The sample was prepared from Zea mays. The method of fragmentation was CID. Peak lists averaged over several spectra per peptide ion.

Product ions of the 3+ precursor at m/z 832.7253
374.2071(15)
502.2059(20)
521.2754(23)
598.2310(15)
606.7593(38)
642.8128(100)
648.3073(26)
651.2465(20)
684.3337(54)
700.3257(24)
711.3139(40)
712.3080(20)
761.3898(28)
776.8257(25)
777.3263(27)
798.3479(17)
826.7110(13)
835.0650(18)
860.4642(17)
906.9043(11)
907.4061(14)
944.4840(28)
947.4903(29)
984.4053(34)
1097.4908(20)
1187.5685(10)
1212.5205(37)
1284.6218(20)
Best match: C(+57.02)THGAAISGELDPNELFYFQAR, confident
Mods: carbamidomethylation on C1
Formula: C110H162N30O35S
Theoretical neutral mass: 2495.1540 Da
Labelled peaks:
- y10++, 642.8128
- y5, 684.3337
- b7, 711.3139
- b12++, 606.7593
- b12, 1212.5205
- b10, 984.4053
- y7, 944.4840
- b15++ M+1, 777.3263
- b15++, 776.8257
- y11++, 700.3257
- y4, 521.2754
- b14++, 712.3080
- b11, 1097.4908
- y10, 1284.6218
- b8, 798.3479
- y3, 374.2071
- b6, 598.2310
- b17++ M+1, 907.4061
- precursor-H2O+++, 826.7110
- b17++, 906.9043
- y9, 1187.5685